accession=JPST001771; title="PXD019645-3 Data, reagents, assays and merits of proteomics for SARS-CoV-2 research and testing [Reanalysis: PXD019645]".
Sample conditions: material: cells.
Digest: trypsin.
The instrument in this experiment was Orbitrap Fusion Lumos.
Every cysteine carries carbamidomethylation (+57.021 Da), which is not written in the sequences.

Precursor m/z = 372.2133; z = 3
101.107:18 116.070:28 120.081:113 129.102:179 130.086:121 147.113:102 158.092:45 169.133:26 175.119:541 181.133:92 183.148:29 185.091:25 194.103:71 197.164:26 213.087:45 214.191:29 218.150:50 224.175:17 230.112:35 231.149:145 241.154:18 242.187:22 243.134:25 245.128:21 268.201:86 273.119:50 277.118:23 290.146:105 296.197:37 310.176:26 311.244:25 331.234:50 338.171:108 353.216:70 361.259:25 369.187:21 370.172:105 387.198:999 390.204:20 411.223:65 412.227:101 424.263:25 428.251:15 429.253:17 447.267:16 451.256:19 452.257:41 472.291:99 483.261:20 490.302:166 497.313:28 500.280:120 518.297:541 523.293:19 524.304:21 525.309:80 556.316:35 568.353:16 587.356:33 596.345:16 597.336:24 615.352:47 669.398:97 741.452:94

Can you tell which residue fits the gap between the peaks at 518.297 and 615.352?
Gap 97.055: proline (P), residue mass 97.053.

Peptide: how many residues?
A total of 9 residues.

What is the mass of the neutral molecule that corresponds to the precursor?
The calculation (m/z − 1.00728) × 3 returns 1113.618 Da.

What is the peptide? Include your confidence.
KIEFPLPDR
Estimated probability: 0.99

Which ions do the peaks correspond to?
y1 +R 175.12
y2 +D 290.15
y3 +P 387.20
y3++ 194.10
y4 +L 500.28
y5 +P 597.34
b2 +KI 242.19
b4 +EF 518.30
b5 +P 615.35
y1-NH3 158.09
y2-NH3 273.12
y3-H2O 369.19
y3-NH3 370.17
y4-NH3 483.26
b2-H2O 224.18
b3-H2O 353.22
a1 101.11
a2 214.19
a4 490.30
a5 587.36
internal-PD-CO 185.09
internal-PD 213.09
internal-IE 243.13
internal-FP 245.13
internal-EF 277.12
internal-IEF 390.20
imm F 120.08

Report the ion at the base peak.
Assignment for m/z 387.198: y3, i.e. the last 3 residues (PDR), charge 1+.